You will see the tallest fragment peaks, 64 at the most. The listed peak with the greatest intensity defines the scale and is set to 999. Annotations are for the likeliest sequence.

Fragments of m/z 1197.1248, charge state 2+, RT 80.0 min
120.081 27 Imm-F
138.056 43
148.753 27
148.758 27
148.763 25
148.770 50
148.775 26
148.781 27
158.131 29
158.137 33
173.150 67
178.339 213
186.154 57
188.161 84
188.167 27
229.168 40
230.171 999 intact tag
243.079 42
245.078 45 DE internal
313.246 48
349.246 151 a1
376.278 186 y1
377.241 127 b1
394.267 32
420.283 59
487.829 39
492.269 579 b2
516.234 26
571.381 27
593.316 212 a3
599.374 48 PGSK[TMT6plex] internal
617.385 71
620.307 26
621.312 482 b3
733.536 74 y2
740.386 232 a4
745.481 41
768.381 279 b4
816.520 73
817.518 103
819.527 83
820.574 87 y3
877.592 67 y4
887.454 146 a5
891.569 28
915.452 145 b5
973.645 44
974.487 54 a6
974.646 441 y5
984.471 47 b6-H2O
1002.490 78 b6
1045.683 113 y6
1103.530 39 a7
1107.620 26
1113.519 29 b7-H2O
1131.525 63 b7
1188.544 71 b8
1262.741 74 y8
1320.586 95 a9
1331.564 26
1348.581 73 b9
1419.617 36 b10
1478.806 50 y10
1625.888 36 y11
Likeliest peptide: [TMT6plex]-FDEFFSEGC[Carbamidomethyl]APGSK[TMT6plex]K[TMT6plex] - 0.99
Calculated monoisotopic mass: 2392.2342 Da | Precursor error: +0.4 ppm | Backbone bonds with an ion: 14 of 14 | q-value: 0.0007 | Taxon: Homo sapiens | Neutral mass: 2392.235 Da | Stretches of unproven order: none

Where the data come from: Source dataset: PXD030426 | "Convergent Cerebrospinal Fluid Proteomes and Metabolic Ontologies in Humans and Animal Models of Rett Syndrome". Species in the dataset: Homo sapiens and Rattus norvegicus. Peptides were produced with trypsin as the protease. Instrument: Orbitrap Fusion Lumos (fragmentation by HCD).